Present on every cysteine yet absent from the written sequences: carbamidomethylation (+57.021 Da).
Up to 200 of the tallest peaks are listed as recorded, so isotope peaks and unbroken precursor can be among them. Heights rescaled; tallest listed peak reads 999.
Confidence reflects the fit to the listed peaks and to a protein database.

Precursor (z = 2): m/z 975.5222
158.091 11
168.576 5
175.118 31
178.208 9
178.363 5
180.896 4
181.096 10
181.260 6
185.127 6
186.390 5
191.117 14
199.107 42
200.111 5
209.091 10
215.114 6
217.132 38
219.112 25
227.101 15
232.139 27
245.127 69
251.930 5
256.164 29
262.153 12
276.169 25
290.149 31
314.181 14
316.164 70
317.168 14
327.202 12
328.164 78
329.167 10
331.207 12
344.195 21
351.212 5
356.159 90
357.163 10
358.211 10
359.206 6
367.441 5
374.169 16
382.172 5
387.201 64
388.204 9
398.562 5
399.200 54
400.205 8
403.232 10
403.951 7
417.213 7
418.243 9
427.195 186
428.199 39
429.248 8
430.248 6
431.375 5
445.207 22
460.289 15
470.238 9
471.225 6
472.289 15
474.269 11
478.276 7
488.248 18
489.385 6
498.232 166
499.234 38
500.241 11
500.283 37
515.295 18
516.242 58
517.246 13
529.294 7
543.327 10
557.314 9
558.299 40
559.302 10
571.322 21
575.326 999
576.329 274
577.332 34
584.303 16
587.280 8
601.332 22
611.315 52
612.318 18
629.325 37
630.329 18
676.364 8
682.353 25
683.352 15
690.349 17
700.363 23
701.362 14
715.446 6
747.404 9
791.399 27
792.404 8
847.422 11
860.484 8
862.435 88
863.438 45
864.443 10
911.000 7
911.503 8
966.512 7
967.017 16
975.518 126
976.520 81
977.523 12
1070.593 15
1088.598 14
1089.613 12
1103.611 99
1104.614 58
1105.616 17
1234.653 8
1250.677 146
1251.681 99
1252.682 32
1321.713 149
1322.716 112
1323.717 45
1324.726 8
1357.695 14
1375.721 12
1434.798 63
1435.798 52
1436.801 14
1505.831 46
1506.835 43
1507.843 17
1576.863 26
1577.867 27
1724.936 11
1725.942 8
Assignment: EPFAALAFKIATDPFVGR [confident, 99%]
Elemental formula: C93H140N22O24
Theoretical neutral mass: 1949.0411 Da
Precursor mass error: -5.8 ppm
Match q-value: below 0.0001
Source protein: Elongation factor G (fusA, A5FMY3)
Peak labels:
* 158.091 = y1-17
* 175.118 = y1
* 185.127 = int AL
* 191.117 = int FA-28
* 199.107 = a2
* 200.111 = a2 M+1
* 209.091 = b2-18
* 215.114 = y2-17
* 217.132 = int PF-28
* 219.112 = int FA
* 227.101 = b2
* 232.139 = y2
* 245.127 = int PF
* 256.164 = int AAL
* 276.169 = int FK
* 290.149 = int FAA
* 314.181 = y3-17
* 316.164 = int PFA
* 317.168 = int PFA M+1
* 327.202 = int AALA
* 331.207 = y3
* 344.195 = int PFV
* 356.159 = b3-18
* 357.163 = b3-18 M+1
* 374.169 = b3
* 387.201 = int PFAA
* 388.204 = int PFAA M+1
* 403.232 = int FAAL
* 417.213 = a4
* 427.195 = b4-18
* 428.199 = b4-18 M+1
* 445.207 = b4
* 460.289 = int LAFK
* 478.276 = y4
* 488.248 = a5
* 498.232 = b5-18
* 499.234 = b5-18 M+1
* 500.241 = b5-18 M+2
* 500.283 = int PFAAL
* 516.242 = b5
* 517.246 = b5 M+1
* 558.299 = y5-17
* 559.302 = y5-17 M+1
* 571.322 = b11-18^2+
* 575.326 = y5
* 576.329 = y5 M+1
* 577.332 = y5 M+2
* 601.332 = a6
* 611.315 = b6-18
* 612.318 = b6-18 M+1
* 629.325 = b6
* 630.329 = b6 M+1
* 682.353 = b7-18
* 683.352 = b7-18 M+1
* 690.349 = y6
* 700.363 = b7
* 701.362 = b7 M+1
* 791.399 = y7
* 792.404 = y7 M+1
* 847.422 = b8
* 862.435 = y8
* 863.438 = y8 M+1
* 864.443 = y8 M+2
* 911.000 = y17^2+
* 911.503 = y17^2+ M+1
* 966.512 = precursor-18^2+
* 967.017 = precursor-17^2+
* 975.518 = precursor^2+
* 1070.593 = b10-18
* 1088.598 = b10
* 1103.611 = y10
* 1104.614 = y10 M+1
* 1105.616 = y10 M+2
* 1250.677 = y11
* 1251.681 = y11 M+1
* 1252.682 = y11 M+2
* 1321.713 = y12
* 1322.716 = y12 M+1
* 1323.717 = y12 M+2
* 1324.726 = y12 M+3
* 1357.695 = b13-18
* 1375.721 = b13
* 1434.798 = y13
* 1435.798 = y13 M+1
* 1436.801 = y13 M+2
* 1505.831 = y14
* 1506.835 = y14 M+1
* 1507.843 = y14 M+2
* 1576.863 = y15
* 1577.867 = y15 M+1

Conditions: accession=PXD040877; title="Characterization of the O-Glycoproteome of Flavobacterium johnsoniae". Organism(s): Flavobacterium johnsoniae UW101. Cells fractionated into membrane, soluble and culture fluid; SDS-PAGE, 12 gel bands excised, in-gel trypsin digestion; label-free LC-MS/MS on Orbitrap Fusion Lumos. Protein cleavage by trypsin. The data come from Orbitrap Fusion Lumos.